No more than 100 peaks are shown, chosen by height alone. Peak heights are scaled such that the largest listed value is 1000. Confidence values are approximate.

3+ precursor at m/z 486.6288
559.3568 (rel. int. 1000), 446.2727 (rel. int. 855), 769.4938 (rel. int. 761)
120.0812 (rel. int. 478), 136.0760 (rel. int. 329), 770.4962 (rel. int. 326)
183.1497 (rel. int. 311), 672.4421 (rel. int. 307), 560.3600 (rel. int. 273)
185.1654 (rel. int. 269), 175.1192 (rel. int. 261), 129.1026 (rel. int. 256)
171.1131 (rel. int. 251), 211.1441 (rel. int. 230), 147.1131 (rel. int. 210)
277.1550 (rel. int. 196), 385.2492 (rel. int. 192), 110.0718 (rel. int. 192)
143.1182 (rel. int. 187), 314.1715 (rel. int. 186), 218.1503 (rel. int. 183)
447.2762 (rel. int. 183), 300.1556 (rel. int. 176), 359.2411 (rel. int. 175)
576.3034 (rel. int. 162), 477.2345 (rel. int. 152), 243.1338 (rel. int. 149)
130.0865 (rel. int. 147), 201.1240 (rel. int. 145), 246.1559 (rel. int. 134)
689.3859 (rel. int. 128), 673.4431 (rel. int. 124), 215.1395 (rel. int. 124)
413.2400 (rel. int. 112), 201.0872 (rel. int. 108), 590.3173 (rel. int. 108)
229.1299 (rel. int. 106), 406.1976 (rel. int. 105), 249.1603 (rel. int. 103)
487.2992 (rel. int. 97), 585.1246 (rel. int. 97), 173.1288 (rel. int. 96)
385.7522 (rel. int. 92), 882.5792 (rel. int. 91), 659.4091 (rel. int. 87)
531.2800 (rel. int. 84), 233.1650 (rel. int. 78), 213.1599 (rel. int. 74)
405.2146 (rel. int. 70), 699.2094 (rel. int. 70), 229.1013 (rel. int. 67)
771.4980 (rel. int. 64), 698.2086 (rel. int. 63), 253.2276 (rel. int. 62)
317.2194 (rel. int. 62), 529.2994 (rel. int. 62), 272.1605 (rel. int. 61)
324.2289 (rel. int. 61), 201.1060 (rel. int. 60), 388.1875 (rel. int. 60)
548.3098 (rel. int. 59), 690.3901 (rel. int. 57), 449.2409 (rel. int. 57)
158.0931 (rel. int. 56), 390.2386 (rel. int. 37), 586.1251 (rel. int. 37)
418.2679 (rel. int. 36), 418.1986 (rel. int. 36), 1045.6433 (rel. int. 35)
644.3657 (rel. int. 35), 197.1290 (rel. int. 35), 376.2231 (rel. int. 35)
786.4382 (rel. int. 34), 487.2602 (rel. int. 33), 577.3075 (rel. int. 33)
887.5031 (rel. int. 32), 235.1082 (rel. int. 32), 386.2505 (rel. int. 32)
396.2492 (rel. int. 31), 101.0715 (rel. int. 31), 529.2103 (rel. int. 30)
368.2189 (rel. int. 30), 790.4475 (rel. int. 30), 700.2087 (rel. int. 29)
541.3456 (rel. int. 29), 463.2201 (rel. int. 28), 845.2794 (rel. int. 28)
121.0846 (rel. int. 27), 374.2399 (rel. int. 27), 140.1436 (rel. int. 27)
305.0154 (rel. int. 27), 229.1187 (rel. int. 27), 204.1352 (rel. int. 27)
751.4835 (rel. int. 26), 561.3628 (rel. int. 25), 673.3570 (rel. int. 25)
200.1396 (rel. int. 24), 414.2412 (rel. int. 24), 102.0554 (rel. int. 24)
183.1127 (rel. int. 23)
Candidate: VAELYLPLLSIAR
Match confidence: confident
Elemental formula: C69H116N16O18
Calculated monoisotopic mass: 1456.8654 Da
Protein's organism: Homo sapiens
Measured neutral mass: 1456.865 Da
Order not fixed by the main ion series: V1-A2
Matched peaks: immonium E (102.0554), immonium Y (136.0760), a2 (143.1182), y1-NH3 (158.0931), b2 (171.1131), int(LS-CO) (173.1288), y1 (175.1192), int(LS-H2O) (183.1127), int(LP-CO) (183.1497), int(AE) (201.0872), int(LS) (201.1240), int(LP) (211.1441), int(EL-CO) (215.1395), y2-NH3 (229.1299), int(EL) (243.1338), y2 (246.1559), int(LY-CO) (249.1603), a3 (272.1605), int(LY) (277.1550), b3 (300.1556), int(AEL) (314.1715), int(LPL) (324.2289), y3 (359.2411), y7++ (385.2492), y7++ isotope (385.7522), y7++ 2nd isotope (386.2505), int(ELY-H2O) (388.1875), int(LYL) (390.2386), int(ELY) (406.1976), b4 (413.2400), b4 isotope (414.2412), y4 (446.2727), y4 isotope (447.2762), int(AELY) (477.2345), y5-H2O (541.3456), a5 (548.3098), y5 (559.3568), y5 isotope (560.3600), y5 2nd isotope (561.3628), b5 (576.3034), b5 isotope (577.3075), y6 (672.4421), y6 isotope (673.4431), b6 (689.3859), b6 isotope (690.3901), y7-H2O (751.4835), y7 (769.4938), y7 isotope (770.4962), y7 2nd isotope (771.4980), b7 (786.4382), y8 (882.5792), y9 (1045.6433)

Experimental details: The sample derives from Homo sapiens. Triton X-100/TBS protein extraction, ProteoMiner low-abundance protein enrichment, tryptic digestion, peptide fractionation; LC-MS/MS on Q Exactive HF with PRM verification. Proteolytic enzyme: trypsin. How were the ions fragmented? By HCD.